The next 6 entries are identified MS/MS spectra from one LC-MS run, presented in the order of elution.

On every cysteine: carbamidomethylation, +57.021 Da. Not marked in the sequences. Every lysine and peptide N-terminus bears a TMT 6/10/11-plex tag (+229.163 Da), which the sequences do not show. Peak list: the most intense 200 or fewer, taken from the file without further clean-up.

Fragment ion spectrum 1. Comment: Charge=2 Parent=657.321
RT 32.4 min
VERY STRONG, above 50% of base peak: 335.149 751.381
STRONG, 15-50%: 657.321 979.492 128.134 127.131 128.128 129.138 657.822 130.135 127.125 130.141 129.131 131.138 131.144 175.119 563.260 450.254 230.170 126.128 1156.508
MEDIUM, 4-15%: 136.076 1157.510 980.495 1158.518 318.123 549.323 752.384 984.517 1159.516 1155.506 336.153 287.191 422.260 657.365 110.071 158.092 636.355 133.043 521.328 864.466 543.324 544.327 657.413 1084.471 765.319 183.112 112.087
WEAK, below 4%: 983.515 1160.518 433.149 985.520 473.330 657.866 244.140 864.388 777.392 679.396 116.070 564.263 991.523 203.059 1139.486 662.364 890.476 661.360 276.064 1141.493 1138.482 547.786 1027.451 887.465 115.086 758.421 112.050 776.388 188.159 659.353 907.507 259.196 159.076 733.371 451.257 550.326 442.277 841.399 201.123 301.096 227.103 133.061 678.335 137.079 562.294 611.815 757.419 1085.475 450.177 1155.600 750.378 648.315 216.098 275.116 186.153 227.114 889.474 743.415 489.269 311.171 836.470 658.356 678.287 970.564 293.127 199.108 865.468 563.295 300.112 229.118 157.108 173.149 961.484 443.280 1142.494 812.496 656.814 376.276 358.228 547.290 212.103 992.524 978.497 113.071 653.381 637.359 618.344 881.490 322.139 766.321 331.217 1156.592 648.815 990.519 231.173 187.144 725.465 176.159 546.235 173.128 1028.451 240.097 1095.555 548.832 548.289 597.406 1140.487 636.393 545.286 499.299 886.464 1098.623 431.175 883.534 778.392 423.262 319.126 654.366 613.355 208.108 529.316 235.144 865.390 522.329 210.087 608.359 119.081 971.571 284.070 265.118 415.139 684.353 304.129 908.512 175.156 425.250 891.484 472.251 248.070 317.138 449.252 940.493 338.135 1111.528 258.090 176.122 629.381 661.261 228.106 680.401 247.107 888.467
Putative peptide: GYVSDIDCR (very strong)
Modifications: only the fixed ones
Chemical formula: C52[13C]4H89N14[15N]O19S
Theoretical neutral mass: 1312.6284 Da
Order not shown by the fragments: none
Ion assignments: 112.087 immonium R-NH3, 126.128 reporter ion, 127.125 reporter ion, 127.131 reporter ion, 128.128 reporter ion, 128.134 reporter ion, 129.131 reporter ion, 129.138 reporter ion, 130.135 reporter ion, 130.141 reporter ion, 131.138 reporter ion, 131.144 reporter ion, 133.043 immonium C(cam), 136.076 immonium Y, 137.079 immonium Y isotope, 157.108 y1-H2O, 158.092 y1-NH3, 175.119 y1, 176.122 y1 isotope, 201.123 int(DI-CO), 229.118 int(DI), 230.170 intact tag, 231.173 intact tag isotope, 248.070 int(DC-CO), 259.196 a1, 276.064 int(DC), 287.191 b1, 317.138 y2-H2O, 318.123 y2-NH3, 319.126 y2-NH3 isotope, 335.149 y2, 336.153 y2 isotope, 422.260 a2, 423.262 a2 isotope, 431.175 int(SDID), 433.149 y3-NH3, 450.177 y3, 450.254 b2, 451.257 b2 isotope, 521.328 a3, 522.329 a3 isotope, 546.235 y4-NH3, 549.323 b3, 550.326 b3 isotope, 563.260 y4, 564.263 y4 isotope, 608.359 a4, 618.344 b4-H2O, 636.355 b4, 637.359 b4 isotope, 648.315 precursor-H2O^2+, 648.815 precursor-H2O^2+ isotope, 657.321 precursor^2+, 657.822 precursor^2+ isotope, 661.261 y5-NH3, 678.287 y5, 733.371 b5-H2O, 751.381 b5, 752.384 b5 isotope, 765.319 y6, 766.321 y6 isotope, 836.470 a6, 864.388 y7, 864.466 b6, 865.390 y7 isotope, 865.468 b6 isotope, 961.484 b7-H2O, 979.492 b7, 980.495 b7 isotope, 1027.451 y8, 1028.451 y8 isotope

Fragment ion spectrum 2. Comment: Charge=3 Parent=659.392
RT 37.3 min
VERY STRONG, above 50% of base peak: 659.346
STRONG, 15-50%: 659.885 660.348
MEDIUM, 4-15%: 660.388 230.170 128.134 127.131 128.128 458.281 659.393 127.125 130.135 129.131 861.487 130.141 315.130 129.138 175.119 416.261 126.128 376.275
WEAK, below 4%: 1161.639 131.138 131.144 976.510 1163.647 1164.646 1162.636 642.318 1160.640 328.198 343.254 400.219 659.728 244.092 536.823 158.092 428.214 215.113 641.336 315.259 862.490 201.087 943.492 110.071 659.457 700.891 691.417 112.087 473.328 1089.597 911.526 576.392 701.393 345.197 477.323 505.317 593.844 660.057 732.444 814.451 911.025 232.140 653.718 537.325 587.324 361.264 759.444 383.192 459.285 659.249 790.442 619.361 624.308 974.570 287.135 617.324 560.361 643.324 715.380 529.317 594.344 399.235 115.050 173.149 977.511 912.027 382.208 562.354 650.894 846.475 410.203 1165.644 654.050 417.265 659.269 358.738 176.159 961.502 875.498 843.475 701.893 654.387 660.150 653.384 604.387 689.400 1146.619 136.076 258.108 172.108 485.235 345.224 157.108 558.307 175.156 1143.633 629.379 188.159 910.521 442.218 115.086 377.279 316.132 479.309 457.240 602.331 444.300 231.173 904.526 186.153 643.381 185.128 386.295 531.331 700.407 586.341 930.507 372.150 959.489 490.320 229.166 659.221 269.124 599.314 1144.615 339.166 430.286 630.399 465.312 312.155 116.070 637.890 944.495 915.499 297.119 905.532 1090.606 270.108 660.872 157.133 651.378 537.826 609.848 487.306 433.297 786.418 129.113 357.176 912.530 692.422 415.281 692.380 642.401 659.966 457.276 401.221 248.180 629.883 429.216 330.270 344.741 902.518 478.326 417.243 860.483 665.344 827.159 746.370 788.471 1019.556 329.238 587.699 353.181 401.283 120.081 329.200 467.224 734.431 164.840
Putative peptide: KELQDNVDVTK (strong)
Modifications: only the fixed ones
Chemical formula: C78[13C]12H153N18[15N]3O27
Theoretical neutral mass: 1975.1558 Da
Order not shown by the fragments: K1-E2
Ion assignments: 126.128 reporter ion, 127.125 reporter ion, 127.131 reporter ion, 128.128 reporter ion, 128.134 reporter ion, 129.131 reporter ion, 129.138 reporter ion, 130.135 reporter ion, 130.141 reporter ion, 131.138 reporter ion, 131.144 reporter ion, 230.170 intact tag, 231.173 intact tag isotope, 358.738 b2^2+, 376.275 y1, 377.279 y1 isotope, 415.281 b3^2+, 477.323 y2, 478.326 y2 isotope, 479.309 b4^2+, 536.823 b5^2+, 537.325 b5^2+ isotope, 537.826 b5^2+ 2nd isotope, 576.392 y3, 593.844 b6^2+, 594.344 b6^2+ isotope, 643.381 b7^2+, 653.384 precursor-H2O^3+, 653.718 precursor-NH3^3+, 654.050 precursor-NH3^3+ isotope, 654.387 precursor-NH3^3+ 2nd isotope, 659.393 precursor^3+, 659.728 precursor^3+ isotope, 660.057 precursor^3+ 2nd isotope, 691.417 y4, 692.380 b8-NH3^2+, 692.422 y4 isotope, 700.891 b8^2+, 701.393 b8^2+ isotope, 701.893 b8^2+ 2nd isotope, 904.526 y6, 905.532 y6 isotope, 1019.556 y7

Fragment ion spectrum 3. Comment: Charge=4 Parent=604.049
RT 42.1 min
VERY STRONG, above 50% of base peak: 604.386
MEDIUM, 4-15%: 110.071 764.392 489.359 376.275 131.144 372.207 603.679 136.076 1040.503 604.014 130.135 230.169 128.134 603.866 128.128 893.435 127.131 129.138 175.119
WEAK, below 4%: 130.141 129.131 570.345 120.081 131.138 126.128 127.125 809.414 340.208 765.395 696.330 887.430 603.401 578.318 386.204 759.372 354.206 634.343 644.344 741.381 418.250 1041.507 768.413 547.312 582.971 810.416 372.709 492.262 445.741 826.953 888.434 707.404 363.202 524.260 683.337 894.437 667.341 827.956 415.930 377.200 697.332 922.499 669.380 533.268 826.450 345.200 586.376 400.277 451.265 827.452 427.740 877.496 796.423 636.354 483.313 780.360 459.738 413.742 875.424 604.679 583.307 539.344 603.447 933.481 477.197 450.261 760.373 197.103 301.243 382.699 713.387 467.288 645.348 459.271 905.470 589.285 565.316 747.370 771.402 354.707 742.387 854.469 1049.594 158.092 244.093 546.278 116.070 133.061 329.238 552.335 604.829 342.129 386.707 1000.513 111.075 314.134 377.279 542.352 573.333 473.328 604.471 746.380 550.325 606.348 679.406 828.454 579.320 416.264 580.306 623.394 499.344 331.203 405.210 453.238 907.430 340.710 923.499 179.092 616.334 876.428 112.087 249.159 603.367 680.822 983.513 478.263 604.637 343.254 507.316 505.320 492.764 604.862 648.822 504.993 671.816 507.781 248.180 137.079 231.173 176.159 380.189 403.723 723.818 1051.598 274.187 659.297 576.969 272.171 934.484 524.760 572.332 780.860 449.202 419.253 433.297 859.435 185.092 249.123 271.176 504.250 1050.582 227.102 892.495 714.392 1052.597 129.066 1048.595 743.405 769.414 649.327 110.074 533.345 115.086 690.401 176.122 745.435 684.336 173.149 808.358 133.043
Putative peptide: GYQYILECDHHGGDYK (very strong)
Modifications: only the fixed ones
Chemical formula: C102[13C]8H159N25[15N]2O32S
Theoretical neutral mass: 2412.1574 Da
Order not shown by the fragments: G1-Y2, C8-H10, G12-D14
Ion assignments: 110.071 immonium H, 111.075 immonium H isotope, 126.128 reporter ion, 127.125 reporter ion, 127.131 reporter ion, 128.128 reporter ion, 128.134 reporter ion, 129.131 reporter ion, 129.138 reporter ion, 130.135 reporter ion, 130.141 reporter ion, 131.138 reporter ion, 131.144 reporter ion, 133.043 immonium C(cam), 136.076 immonium Y, 137.079 immonium Y isotope, 230.169 intact tag, 231.173 intact tag isotope, 376.275 y1, 377.279 y1 isotope, 450.261 b2, 453.238 y6^2+, 539.344 y2, 550.325 a3, 578.318 b3, 579.320 b3 isotope, 636.354 y3-H2O, 659.297 y9^2+, 713.387 a4, 714.392 a4 isotope, 723.818 y10^2+, 741.381 b4, 742.387 b4 isotope, 768.413 y5, 769.414 y5 isotope, 780.360 y11^2+, 780.860 y11^2+ isotope, 854.469 b5, 905.470 y6

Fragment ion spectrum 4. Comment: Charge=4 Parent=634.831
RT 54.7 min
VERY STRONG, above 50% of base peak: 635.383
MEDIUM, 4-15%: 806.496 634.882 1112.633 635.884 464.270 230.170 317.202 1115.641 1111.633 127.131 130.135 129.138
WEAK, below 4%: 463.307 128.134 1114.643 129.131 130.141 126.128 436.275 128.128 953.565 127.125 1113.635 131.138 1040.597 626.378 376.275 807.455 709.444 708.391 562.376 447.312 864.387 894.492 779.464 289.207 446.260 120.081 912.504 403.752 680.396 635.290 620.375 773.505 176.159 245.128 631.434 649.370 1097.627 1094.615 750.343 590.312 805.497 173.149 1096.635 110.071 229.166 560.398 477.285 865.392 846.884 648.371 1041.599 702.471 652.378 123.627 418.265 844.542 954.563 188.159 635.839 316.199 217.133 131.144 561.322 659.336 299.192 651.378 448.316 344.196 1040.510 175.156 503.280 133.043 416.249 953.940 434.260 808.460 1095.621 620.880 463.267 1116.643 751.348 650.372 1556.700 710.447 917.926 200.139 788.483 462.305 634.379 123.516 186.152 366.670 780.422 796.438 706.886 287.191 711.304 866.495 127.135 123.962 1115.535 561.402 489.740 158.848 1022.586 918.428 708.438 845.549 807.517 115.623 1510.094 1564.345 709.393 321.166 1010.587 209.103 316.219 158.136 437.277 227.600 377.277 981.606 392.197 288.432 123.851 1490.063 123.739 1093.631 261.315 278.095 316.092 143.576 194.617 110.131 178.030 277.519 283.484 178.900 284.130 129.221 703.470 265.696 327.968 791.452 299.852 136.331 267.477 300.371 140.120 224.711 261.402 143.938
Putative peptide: WSSCNIFSTQDHAAAAIAK (strong)
Modifications: only the fixed ones
Chemical formula: C106[13C]8H176N28[15N]2O33S
Theoretical neutral mass: 2535.2946 Da
Order not shown by the fragments: S8-Q10
Ion assignments: 110.071 immonium H, 120.081 immonium F, 126.128 reporter ion, 127.125 reporter ion, 127.131 reporter ion, 127.135 reporter ion, 128.128 reporter ion, 128.134 reporter ion, 129.131 reporter ion, 129.138 reporter ion, 130.135 reporter ion, 130.141 reporter ion, 131.138 reporter ion, 131.144 reporter ion, 133.043 immonium C(cam), 230.170 intact tag, 316.219 y4^2+, 376.275 y1, 377.277 y1 isotope, 416.249 b1, 447.312 y2, 448.316 y2 isotope, 503.280 b2, 560.398 y3, 561.402 y3 isotope, 590.312 b3, 631.434 y4, 702.471 y5, 703.470 y5 isotope, 706.886 y12^2+, 750.343 b4, 751.348 b4 isotope, 773.505 y6, 780.422 y13^2+, 844.542 y7, 845.549 y7 isotope, 846.884 b12^2+, 864.387 b5, 865.392 b5 isotope, 917.926 b14^2+, 918.428 b14^2+ isotope, 981.606 y8, 1096.635 y9
Further peaks fit a co-eluting peptide: SFPFVSK/2 at m/z 635.38, with 463.307 y2, 464.270 b2, 561.322 b3, 562.376 y3, 708.391 b4, 709.444 y4, 806.496 y5, 807.455 b5, 894.492 b6, 953.565 y6

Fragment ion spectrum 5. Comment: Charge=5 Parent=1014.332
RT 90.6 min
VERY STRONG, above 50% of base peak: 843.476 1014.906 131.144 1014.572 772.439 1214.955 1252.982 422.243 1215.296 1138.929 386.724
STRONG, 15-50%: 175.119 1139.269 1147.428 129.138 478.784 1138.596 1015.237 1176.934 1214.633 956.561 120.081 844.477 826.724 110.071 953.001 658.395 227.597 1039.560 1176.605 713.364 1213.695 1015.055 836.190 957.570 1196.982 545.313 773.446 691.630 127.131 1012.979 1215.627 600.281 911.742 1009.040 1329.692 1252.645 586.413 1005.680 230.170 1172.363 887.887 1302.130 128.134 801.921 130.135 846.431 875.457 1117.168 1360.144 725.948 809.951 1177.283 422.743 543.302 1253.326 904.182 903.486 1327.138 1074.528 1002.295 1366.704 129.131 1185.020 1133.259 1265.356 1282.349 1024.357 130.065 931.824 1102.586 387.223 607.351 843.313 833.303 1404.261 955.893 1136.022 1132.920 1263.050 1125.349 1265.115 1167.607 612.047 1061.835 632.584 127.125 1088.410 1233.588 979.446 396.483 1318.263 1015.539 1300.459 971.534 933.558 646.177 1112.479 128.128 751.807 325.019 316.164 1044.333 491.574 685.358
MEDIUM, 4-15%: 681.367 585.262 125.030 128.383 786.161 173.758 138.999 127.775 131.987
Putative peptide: SDLLNALEEVIDNPFYKENAMWLSTIHHDQPMKPLDR (strong)
Modifications: only the fixed ones
Chemical formula: C219[13C]12H359N54[15N]3O66S2
Theoretical neutral mass: 5066.6243 Da
Order not shown by the fragments: S1-L3, E8-A20, M21-W22, L23-I26, H27-D29, Q30-D36
Ion assignments: 110.071 immonium H, 120.081 immonium F, 127.125 reporter ion, 127.131 reporter ion, 128.128 reporter ion, 128.134 reporter ion, 129.131 reporter ion, 129.138 reporter ion, 130.135 reporter ion, 131.144 reporter ion, 175.119 y1, 230.170 intact tag, 545.313 b3, 607.351 y8^2+, 658.395 b4, 772.439 b5, 773.446 b5 isotope, 801.921 y11^2+, 843.476 b6, 844.477 b6 isotope, 956.561 b7, 957.570 b7 isotope, 1009.040 y15^2+, 1167.607 y17^2+, 1213.695 y8

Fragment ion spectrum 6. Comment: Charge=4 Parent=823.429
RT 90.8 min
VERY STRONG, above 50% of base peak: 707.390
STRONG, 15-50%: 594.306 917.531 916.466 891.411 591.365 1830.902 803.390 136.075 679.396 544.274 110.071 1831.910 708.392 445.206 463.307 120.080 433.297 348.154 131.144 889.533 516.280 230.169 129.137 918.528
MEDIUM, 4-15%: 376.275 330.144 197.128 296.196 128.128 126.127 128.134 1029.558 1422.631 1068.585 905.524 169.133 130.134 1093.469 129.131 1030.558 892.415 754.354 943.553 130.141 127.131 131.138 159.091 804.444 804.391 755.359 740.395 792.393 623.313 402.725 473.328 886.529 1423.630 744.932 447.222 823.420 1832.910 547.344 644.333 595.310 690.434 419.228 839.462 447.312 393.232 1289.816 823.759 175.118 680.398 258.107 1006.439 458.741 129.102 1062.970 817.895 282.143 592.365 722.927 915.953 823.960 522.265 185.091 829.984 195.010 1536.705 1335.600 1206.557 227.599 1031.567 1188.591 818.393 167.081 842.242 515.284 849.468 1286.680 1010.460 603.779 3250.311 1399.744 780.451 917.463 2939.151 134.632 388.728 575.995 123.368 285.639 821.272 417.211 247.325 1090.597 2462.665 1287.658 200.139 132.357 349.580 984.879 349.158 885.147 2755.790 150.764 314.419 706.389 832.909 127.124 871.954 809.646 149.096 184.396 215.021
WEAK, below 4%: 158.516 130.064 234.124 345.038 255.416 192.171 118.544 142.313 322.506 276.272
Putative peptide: YSGGLPLPPSYVPVVLSELSDHMTFAER (very strong)
Modifications: only the fixed ones
Chemical formula: C148[13C]4H233N34[15N]O44S
Theoretical neutral mass: 3289.6896 Da
Order not shown by the fragments: S2-G4, P8-V12, P13-V14, V15-L16, F25-E27
Ion assignments: 110.071 immonium H, 120.080 immonium F, 126.127 reporter ion, 127.124 reporter ion, 127.131 reporter ion, 128.128 reporter ion, 128.134 reporter ion, 129.131 reporter ion, 129.137 reporter ion, 130.134 reporter ion, 130.141 reporter ion, 131.138 reporter ion, 131.144 reporter ion, 136.075 immonium Y, 175.118 y1, 230.169 intact tag, 282.143 int(PPS), 296.196 int(VPV), 330.144 int(PSY-H2O), 348.154 int(PSY), 349.158 int(PSY) isotope, 393.232 b1, 445.206 int(PPSY), 447.222 int(PSYV), 522.265 y4, 544.274 int(PPSYV), 594.306 b4, 595.310 b4 isotope, 603.779 y10^2+, 623.313 y5, 679.396 a5, 680.398 a5 isotope, 707.390 b5, 708.392 b5 isotope, 754.354 y6, 755.359 y6 isotope, 804.444 b6, 817.895 y14^2+, 818.393 y14^2+ isotope, 889.533 a7, 891.411 y7, 892.415 y7 isotope, 915.953 y16^2+, 917.531 b7, 918.528 b7 isotope, 1006.439 y8, 1093.469 y9, 1206.557 y10, 1335.600 y11, 1422.631 y12, 1423.630 y12 isotope, 1830.902 y16, 1831.910 y16 isotope, 1832.910 y16 2nd isotope

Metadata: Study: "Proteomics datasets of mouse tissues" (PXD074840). Sample from Mus musculus. Tissue-resolved proteome and N-glycoproteome atlas of adult male and female C57BL/6N mice across many tissues. Each tissue was analysed as a TMT 11-plex set of five males and five females plus a pooled reference. The sample: strain: C57BL/6N; sex: male and female mixed in TMT set. Proteolytic enzyme: trypsin. MS instrument: Orbitrap Exploris 240 | fragmentation: HCD.